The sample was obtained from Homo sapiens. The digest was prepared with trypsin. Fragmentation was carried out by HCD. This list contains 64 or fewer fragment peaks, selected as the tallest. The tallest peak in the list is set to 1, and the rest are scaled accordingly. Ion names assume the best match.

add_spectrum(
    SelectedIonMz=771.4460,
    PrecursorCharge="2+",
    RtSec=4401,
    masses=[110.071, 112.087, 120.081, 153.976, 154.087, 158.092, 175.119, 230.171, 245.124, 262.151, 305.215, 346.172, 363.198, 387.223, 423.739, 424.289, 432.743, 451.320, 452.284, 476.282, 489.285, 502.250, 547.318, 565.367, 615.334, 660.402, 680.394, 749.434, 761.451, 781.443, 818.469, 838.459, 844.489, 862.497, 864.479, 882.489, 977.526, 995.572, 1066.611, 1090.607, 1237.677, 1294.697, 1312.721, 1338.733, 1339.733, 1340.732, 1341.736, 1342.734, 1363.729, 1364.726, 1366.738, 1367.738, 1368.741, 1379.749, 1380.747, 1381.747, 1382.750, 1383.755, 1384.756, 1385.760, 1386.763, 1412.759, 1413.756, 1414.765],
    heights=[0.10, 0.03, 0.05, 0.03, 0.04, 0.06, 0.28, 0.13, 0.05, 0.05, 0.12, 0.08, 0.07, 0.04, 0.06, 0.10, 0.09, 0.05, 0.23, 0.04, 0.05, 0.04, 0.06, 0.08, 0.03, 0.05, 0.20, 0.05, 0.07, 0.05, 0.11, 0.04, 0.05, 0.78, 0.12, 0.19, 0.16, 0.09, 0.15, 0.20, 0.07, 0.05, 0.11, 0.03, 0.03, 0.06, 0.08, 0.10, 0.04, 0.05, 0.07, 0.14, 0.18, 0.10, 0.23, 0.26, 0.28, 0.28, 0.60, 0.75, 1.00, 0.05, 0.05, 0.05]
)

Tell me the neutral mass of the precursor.
That works out to 1540.877 Da: (m/z − 1.00728) × 2.

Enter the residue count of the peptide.
11 amino acid residues.

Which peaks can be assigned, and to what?
- 112.087: immonium R-NH3
- 120.081: immonium F
- 158.092: y1-NH3
- 175.119: y1
- 245.124: y2-NH3
- 262.151: y2
- 305.215: intact tag
- 346.172: y3-NH3
- 363.198: y3
- 387.223: int. TTLA
- 424.289: a1
- 452.284: b1
- 476.282: y4
- 547.318: y5
- 565.367: b2
- 660.402: y6
- 680.394: b3
- 761.451: y7
- 781.443: b4
- 844.489: y8-H2O
- 862.497: y8
- 864.479: b5-H2O
- 882.489: b5
- 977.526: y9
- 995.572: b6
- 1066.611: b7
- 1090.607: y10

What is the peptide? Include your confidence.
(tmtpro)-FIDTTLAITSR (99%)

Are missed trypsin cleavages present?
No missed cleavages.

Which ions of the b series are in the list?
b1, b2, b3, b4, b5, b6 and b7.

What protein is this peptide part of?
Mitochondrial import inner membrane translocase subunit Tim8 B (TIMM8B, Q9Y5J9), residues 63 to 73.

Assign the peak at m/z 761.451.
m/z 761.451 represents y7, namely the last 7 residues (TLAITSR), charge 1+.